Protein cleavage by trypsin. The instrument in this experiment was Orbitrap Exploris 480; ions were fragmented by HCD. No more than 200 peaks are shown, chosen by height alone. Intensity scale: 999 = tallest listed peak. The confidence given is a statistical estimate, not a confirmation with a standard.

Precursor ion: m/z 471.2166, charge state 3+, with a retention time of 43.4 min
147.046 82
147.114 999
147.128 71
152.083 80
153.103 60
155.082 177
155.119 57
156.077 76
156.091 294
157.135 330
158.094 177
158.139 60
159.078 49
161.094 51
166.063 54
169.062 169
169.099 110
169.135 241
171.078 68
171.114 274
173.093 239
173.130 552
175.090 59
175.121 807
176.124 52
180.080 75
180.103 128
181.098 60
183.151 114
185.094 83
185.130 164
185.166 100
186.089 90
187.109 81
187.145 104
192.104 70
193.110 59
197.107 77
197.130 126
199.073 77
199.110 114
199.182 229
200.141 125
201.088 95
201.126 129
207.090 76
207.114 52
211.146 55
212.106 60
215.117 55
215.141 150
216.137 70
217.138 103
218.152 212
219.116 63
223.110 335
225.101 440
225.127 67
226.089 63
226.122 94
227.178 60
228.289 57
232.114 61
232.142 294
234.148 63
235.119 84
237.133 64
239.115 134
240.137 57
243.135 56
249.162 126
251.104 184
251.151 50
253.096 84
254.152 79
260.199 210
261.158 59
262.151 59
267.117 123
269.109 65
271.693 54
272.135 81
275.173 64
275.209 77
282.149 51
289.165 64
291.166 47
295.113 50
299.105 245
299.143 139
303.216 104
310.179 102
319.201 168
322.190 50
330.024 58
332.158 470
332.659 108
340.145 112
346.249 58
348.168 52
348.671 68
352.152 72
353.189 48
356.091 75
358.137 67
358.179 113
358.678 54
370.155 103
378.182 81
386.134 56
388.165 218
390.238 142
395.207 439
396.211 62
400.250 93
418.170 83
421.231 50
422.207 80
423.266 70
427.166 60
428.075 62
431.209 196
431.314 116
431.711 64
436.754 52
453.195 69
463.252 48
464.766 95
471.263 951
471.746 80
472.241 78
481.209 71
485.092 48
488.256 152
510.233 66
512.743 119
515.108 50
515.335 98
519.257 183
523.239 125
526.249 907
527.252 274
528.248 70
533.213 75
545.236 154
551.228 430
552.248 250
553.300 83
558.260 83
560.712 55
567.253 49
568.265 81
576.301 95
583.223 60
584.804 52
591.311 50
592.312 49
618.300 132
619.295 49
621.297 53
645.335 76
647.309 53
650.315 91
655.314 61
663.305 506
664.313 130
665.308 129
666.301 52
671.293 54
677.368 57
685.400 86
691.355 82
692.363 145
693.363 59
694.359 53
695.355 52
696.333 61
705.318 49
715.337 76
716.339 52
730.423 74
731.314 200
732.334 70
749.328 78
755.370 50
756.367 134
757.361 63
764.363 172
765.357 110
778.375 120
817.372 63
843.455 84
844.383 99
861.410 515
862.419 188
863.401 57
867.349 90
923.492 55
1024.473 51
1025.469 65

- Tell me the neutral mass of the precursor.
  1410.628 Da = 3 × (m/z − 1.00728).

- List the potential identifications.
  * HSYYPTHMYGR (0.99)

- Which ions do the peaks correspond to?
  y1 = 175.121, y2 = 232.142, y3 = 395.207, y4 = 526.249, y5 = 663.305, y5²⁺ = 332.158, y6 = 764.363, y7 = 861.410, y7²⁺ = 431.209, y8 = 1024.473, y8²⁺ = 512.743, b2 = 225.101, b3 = 388.165, b4 = 551.228, b6 = 749.328, y1-NH3 = 158.094, y2-NH3 = 215.117, y3-NH3 = 378.182, y7-NH3 = 844.383, y7-H2O²⁺ = 422.207, b2-H2O = 207.090, b3-H2O = 370.155, b4-H2O = 533.213, b4-H2O²⁺ = 267.117, b6-H2O = 731.314, a2 = 197.107, y1 13C = 176.124, y5²⁺ 13C = 332.659, y3 13C = 396.211, y7²⁺ 13C = 431.711, y4 13C = 527.252, y5 13C = 664.313, y7 13C = 862.419, y8 13C = 1025.469